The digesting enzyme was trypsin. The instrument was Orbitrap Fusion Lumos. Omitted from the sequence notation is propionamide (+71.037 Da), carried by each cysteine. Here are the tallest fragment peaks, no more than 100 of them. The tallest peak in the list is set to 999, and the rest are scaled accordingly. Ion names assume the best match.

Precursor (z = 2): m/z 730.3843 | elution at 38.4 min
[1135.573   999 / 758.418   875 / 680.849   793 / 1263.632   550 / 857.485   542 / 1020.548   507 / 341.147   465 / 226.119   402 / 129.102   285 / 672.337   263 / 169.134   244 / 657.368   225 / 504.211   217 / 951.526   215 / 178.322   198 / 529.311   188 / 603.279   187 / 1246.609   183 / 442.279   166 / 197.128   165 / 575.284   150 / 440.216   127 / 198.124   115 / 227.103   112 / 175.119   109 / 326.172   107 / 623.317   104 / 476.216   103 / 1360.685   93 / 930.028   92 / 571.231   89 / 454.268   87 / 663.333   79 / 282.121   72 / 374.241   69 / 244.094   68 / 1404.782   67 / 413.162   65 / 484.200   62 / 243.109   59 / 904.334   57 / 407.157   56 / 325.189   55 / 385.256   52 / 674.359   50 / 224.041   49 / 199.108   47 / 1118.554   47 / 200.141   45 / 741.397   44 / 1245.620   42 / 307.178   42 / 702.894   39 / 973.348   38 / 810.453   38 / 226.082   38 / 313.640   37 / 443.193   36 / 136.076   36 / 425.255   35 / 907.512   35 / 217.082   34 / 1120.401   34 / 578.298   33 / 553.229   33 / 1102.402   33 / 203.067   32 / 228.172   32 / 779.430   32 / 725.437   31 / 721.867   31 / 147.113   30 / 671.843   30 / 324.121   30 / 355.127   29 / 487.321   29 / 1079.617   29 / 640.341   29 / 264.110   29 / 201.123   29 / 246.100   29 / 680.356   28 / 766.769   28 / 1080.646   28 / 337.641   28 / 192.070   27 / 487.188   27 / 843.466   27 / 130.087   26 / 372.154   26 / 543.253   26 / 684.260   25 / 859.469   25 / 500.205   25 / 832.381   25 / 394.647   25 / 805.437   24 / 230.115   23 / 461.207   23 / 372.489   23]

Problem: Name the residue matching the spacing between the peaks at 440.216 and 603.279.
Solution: A difference of 163.063 is observed; it matches tyrosine (Y), residue mass 163.063.

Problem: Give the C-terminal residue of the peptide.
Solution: Arginine, written R.

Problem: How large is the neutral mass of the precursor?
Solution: The calculation (m/z − 1.00728) × 2 returns 1458.754 Da.

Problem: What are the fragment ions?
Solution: y1 at 175.119; y3 at 385.256; y4 at 442.279; y5 at 529.311; y6 at 657.368; y7 at 758.418; y8 at 857.485; y9 at 1020.548; y10 at 1135.573; y11 at 1263.632; y12 at 1360.685; y12++ at 680.849; b2 at 197.128; b3 at 325.189; b4 at 440.216; b5 at 603.279; y4-NH3 at 425.255; y6-NH3 at 640.341; y7-NH3 at 741.397; y10-NH3 at 1118.554; y11-H2O at 1245.620; y11-NH3 at 1246.609; y11-H2O++ at 623.317; y12-H2O++ at 671.843; y12-NH3++ at 672.337; b3-H2O at 307.178; a2 at 169.134; a5 at 575.284; p-NH3++ at 721.867; int. PQ-CO at 198.124; int. VT at 201.123; int. PQ at 226.119; int. TQ at 230.115; int. QD at 244.094; int. PQD at 341.147; int. QDY at 407.157; int. PQDY at 504.211; immonium Y at 136.076

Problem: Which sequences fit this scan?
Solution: VPQDYVTQSGPLR
Estimated confidence: 99%

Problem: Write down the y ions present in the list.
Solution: y1, y3, y4, y5, y6, y7, y8, y9, y10, y11 and y12.

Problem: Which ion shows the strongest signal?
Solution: m/z 1135.573, ion y10, the last 10 residues (DYVTQSGPLR), charge 1+.

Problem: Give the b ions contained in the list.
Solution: b2, b3, b4 and b5.